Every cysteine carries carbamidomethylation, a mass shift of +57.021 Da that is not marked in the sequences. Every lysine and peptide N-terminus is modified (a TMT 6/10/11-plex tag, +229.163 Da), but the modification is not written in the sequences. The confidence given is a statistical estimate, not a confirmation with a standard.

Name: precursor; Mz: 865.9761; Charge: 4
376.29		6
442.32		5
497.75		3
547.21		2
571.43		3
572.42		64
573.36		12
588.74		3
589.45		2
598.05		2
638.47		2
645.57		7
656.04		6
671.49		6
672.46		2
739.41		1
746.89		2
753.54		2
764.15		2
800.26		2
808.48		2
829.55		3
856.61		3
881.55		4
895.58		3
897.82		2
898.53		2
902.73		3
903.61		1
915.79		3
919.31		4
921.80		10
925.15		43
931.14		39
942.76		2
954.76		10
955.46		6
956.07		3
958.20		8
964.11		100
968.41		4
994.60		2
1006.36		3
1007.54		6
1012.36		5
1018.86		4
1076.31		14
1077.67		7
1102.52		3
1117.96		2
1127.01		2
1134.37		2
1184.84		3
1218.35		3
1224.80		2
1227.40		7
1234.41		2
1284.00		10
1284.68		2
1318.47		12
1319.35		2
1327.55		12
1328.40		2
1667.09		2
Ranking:
* LVPVDQIVTLMLDHMTDTSNISHVPVK	99%
Chemical formula: C148[13C]8H260N36[15N]2O45S2 | Explained intensity: 70% | Backbone bonds with an ion: 19 of 26 | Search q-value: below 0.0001 | From protein: Triokinase/FMN cyclase (Tkfc, Q4KLZ6) | Location: 231-257 | Protein's organism: Rattus norvegicus
Peaks accounted for:
* 376.29 = y1+
* 572.42 = y3+
* 671.49 = y4+
* 895.58 = y6+
* 656.04 = y10++
* 764.15 = y12++
* 829.55 = y13++
* 955.46 = y15++
* 1077.67 = y17++
* 1134.37 = y18++
* 1184.84 = y19++
* 442.32 = b2+
* 638.47 = b4+
* 753.54 = b5+
* 881.55 = b6+
* 994.60 = b7+
* 902.73 = b14++
* 1018.86 = b16++
* 1076.31 = b17++
* 1227.40 = b20++
* 1284.00 = b21++
* 1327.55 = b22++
* 931.14 = b23+++
* 964.11 = b24+++
* 1318.47 = b22-H2O++
* 958.20 = b24-H2O+++ or b24-NH3+++
* 573.36 = y3+ 13C
* 672.46 = y4+ 13C

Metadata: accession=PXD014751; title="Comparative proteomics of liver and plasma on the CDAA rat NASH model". The sample was obtained from Rattus norvegicus. Recorded for this sample: strain: Han Wistar (RjHan:WI); time: 12 weeks on diet; diet: CDAA and CSAA animals mixed in one TMT plex. Digestion was done with trypsin. The fragmentation method was CID, and the measurements were made on Orbitrap Fusion Lumos. Fragment tolerance: 0.5 m/z.